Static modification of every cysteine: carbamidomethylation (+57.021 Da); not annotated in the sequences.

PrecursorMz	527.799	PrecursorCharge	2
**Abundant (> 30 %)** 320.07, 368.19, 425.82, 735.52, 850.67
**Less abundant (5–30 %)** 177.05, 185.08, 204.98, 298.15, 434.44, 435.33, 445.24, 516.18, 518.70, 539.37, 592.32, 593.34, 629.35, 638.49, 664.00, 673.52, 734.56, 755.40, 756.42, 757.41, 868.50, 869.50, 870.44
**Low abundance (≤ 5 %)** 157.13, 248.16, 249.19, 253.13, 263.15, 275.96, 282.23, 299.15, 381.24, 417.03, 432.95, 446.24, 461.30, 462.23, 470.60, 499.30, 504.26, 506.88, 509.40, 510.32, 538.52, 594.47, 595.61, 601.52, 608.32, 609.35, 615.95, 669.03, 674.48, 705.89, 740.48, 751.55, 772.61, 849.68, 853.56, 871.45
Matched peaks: y6 = 735.52 | y6(2+) = 368.19 | y7(2+) = 425.82 | y7 = 850.67 | b3 = 320.07 | precursor-H2O(2+) = 518.70 | y4 = 539.37 | y2 = 298.15 | b2 = 204.98 | b6 = 629.35 | a2 = 177.05 | b5 = 516.18 | y5 = 638.49 | y1 = 185.08
Putative IDs:
1) GFDPVLQIR(+10) - 0.99
PTMs: a heavy SILAC label on R9; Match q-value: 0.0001; Stretches of unproven order: G1-F2

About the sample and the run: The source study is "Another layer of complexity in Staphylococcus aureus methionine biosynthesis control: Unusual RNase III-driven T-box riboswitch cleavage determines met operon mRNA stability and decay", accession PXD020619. In terms of species, the sample is from Staphylococcus aureus subsp. aureus str. Newman. Proteins were subjected to digestion with trypsin. Spectra were acquired by CID fragmentation. Fragment m/z values are accurate only to about 0.5.